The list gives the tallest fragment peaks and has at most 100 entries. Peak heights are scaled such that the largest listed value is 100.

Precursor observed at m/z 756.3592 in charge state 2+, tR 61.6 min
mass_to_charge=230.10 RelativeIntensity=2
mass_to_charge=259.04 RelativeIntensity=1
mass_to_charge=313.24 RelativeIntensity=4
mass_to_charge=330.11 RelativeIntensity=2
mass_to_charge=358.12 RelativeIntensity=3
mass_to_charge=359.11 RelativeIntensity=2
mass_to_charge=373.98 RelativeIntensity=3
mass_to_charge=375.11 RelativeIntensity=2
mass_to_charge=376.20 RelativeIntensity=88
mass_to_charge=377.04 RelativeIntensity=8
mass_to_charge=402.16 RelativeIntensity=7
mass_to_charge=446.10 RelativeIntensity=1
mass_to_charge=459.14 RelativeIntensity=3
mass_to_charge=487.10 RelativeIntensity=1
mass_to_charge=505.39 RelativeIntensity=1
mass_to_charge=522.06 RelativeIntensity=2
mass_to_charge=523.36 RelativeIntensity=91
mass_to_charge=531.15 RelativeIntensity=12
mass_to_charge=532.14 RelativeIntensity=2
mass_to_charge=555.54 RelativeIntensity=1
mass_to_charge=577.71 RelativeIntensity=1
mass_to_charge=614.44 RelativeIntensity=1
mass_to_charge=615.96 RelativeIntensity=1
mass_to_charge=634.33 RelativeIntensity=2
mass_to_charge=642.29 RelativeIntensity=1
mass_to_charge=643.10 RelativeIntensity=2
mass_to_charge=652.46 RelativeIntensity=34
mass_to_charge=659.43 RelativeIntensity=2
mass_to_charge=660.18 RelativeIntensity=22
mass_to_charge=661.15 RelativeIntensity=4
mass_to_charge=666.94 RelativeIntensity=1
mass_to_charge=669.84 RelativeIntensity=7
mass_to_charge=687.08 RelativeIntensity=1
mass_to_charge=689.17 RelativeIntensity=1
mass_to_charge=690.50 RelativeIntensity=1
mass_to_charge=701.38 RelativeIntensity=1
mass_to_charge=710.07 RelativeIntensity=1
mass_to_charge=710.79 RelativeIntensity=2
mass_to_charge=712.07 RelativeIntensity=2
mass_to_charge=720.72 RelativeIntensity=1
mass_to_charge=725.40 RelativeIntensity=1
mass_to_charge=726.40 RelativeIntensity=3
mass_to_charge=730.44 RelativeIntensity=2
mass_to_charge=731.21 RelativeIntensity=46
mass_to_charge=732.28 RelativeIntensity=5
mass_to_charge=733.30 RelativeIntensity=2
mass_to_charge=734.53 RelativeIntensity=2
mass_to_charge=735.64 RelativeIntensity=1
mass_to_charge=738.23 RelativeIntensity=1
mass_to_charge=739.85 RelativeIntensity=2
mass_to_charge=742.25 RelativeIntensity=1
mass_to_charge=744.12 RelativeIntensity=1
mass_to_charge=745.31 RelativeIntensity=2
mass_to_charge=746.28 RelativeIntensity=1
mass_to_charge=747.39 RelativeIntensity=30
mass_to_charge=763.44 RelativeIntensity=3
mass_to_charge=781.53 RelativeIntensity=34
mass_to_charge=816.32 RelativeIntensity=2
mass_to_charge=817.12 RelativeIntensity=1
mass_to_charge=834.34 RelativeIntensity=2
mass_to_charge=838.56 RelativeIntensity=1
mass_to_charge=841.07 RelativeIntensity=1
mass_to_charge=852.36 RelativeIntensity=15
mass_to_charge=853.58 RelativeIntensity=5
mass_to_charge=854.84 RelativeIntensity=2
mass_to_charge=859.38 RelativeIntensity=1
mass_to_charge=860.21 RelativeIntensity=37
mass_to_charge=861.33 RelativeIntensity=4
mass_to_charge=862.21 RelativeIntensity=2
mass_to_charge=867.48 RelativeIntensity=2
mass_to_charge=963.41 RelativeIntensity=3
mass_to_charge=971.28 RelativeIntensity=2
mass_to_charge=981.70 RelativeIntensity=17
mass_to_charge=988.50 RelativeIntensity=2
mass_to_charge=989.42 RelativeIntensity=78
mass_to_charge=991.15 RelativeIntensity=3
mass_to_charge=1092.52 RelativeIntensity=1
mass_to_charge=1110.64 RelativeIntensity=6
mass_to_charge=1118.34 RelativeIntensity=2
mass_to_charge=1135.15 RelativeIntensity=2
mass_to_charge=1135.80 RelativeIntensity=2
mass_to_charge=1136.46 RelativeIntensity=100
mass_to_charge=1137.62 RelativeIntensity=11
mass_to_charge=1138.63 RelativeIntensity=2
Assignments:
m/z 358.12: y1-H2O
m/z 373.98: a3
m/z 376.20: y1
m/z 377.04: y1 M+1
m/z 402.16: b3
m/z 523.36: y2
m/z 531.15: b4
m/z 532.14: b4 M+1
m/z 652.46: y3
m/z 660.18: b5
m/z 661.15: b5 M+1
m/z 669.84: y9 2+
m/z 731.21: b6
m/z 732.28: b6 M+1
m/z 747.39: prec-H2O 2+
m/z 763.44: y4-H2O
m/z 781.53: y4
m/z 852.36: y5
m/z 860.21: b7
m/z 861.33: b7 M+1
m/z 963.41: y6-H2O
m/z 981.70: y6
m/z 989.42: b8
m/z 1110.64: y7
m/z 1136.46: b9
m/z 1137.62: b9 M+1
Peptide call: [+42.0106]-MDLEEAEEFK[+229.1629] (99%)
Modified residues: acetylation on the N-terminus and a TMT 6/10/11-plex tag on K10
Molecular formula: C63[13C]4H103N12[15N]O24S
Monoisotopic mass: 1510.7064 Da
Matched intensity: 87%
Source protein: TATA box-binding protein-associated factor RNA polymerase I subunit B (TAF1B, Q53T94)
Location: 1-10
Taxon: Homo sapiens
Observed mass: 1510.704 Da
Order taken from the database: D2-L3

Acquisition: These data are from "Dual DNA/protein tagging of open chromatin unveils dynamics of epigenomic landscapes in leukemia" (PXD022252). Biological source: Homo sapiens. Recorded for this sample: material: nuclear lysate; extract: streptavidin enrichment of biotin-tagged chromatin proteins. Proteins were cut into peptides with trypsin. The mass spectrometer used was LTQ Orbitrap, with CID as the fragmentation method. Fragments were measured at unit resolution, so match them within 0.5 m/z.